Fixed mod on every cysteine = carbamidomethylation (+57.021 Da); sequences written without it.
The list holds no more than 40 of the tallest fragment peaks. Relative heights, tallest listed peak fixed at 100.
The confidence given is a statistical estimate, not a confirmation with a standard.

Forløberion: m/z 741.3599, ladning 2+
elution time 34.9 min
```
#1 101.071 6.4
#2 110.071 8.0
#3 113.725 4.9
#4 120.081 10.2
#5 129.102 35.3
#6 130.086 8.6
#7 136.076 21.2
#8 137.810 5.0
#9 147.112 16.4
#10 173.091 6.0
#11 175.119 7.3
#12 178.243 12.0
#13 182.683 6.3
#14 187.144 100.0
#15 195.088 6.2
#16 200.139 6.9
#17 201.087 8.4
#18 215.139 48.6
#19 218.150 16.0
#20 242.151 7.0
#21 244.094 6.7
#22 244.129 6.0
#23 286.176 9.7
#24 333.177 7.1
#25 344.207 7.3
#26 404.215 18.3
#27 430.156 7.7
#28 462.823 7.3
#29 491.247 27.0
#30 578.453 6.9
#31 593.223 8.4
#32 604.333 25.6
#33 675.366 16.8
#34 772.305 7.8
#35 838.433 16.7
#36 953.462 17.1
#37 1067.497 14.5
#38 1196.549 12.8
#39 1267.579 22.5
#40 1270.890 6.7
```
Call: TLAENDYALSADAK (0.99)
Modified residues: none
Elemental formula: C63H100N16O25
Error: +0.5 ppm
Intensity explained: 79%
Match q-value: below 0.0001
Neutral mass: 1480.705 Da
Fragment matches: {"129.10": "y(1)-H2O+", "130.09": "y(1)-NH3+", "136.08": "Imm-Y", "147.11": "y(1)+", "173.09": "int. AE-CO", "187.14": "a(2)+", "200.14": "y(2)-H2O+", "201.09": "int. AE", "215.14": "b(2)+", "218.15": "y(2)+", "244.09": "int. EN", "286.18": "b(3)+", "333.18": "y(3)+", "404.22": "y(4)+", "430.16": "int. AEND", "491.25": "y(5)+", "604.33": "y(6)+", "675.37": "y(7)+", "838.43": "y(8)+", "953.46": "y(9)+", "1067.50": "y(10)+", "1196.55": "y(11)+", "1267.58": "y(12)+"}

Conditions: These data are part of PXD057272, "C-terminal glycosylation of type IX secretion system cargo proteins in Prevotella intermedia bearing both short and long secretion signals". The material is from Prevotella intermedia ATCC 25611 = DSM 20706. Conditions of this sample: strain: ATCC 25611; medium: brain-heart infusion and tryptic soy broth with hemin, vitamin K and cysteine; time: 24 h growth. Cleavage enzyme: trypsin. The instrument was Orbitrap Fusion Lumos.